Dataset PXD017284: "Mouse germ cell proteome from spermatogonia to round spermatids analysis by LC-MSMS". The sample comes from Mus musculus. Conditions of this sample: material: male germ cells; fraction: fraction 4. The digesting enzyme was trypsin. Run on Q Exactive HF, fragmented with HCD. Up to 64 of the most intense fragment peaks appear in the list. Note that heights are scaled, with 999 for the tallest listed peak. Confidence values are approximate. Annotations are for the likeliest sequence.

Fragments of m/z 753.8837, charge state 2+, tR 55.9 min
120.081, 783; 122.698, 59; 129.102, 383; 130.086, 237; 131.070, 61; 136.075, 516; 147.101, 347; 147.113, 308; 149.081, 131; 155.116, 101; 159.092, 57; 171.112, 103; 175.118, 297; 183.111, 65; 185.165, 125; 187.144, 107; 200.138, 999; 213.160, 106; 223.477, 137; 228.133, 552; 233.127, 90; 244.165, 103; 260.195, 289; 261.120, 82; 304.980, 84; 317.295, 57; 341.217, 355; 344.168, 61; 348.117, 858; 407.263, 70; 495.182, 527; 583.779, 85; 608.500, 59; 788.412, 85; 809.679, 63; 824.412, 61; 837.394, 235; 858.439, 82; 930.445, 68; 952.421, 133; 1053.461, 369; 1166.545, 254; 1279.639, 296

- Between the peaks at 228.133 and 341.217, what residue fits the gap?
  A residue mass of 113.084, that of leucine or isoleucine (L/I), matches the observed gap of 113.084.

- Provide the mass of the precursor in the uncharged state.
  1505.753 Da. Working: subtract the proton mass 1.00728 from the m/z, then multiply by 2.

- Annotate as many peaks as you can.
  a2+ (200.138), imm F (120.081), b2+ (228.133), imm Y (136.075), y8+ (1053.461), b3+ (341.217), y1+ (175.118), y10+ (1279.639), y9+ (1166.545), y6+ (837.394), y7+ (952.421), y9++ (583.779)

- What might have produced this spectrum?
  {"NILLTDHFQYSR": "99%"}

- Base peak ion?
  Ion: a2+. m/z: 200.138. Corresponds to the first 2 residues (NI), charge 1+, minus CO.